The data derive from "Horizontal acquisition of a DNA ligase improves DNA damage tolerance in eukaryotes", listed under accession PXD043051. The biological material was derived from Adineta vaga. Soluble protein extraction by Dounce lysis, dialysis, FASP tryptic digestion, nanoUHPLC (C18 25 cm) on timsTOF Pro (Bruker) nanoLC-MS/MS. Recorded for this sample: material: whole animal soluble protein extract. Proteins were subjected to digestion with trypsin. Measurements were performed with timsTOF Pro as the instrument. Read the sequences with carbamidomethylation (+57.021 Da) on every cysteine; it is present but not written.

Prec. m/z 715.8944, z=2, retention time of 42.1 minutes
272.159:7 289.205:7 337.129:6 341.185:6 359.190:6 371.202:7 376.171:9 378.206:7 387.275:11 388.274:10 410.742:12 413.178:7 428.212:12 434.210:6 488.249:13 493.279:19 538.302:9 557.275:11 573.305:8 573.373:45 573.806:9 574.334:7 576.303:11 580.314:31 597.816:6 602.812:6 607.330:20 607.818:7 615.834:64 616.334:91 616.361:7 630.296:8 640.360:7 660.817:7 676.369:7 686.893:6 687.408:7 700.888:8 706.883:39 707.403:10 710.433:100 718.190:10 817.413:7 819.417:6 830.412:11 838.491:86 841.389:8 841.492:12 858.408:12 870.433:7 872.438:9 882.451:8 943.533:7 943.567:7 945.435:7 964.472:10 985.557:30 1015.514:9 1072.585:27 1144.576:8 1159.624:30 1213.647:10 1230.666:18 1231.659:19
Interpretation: SIASSFQHSVVLR, 0.99
Elemental formula: C63H103N19O19
Monoisotopic mass: 1429.7678 Da
Mass error: +4.5 ppm
Intensity explained: 68%
Peak annotations:
  387.275 y3
  573.373 y5
  710.433 y6
  838.491 y7
  985.557 y8
  493.279 y8++
  1072.585 y9
  1159.624 y10
  580.314 y10++
  1230.666 y11
  615.834 y11++
  272.159 b3
  359.190 b4
  858.408 b8
  945.435 b9
  410.742 y7-H2O++
  1213.647 y11-NH3
  607.330 y11-NH3++
  341.185 b4-H2O
  428.212 b5-H2O
  841.389 b8-NH3
  830.412 a8
  706.883 parent-H2O++
  616.334 y11++ iso1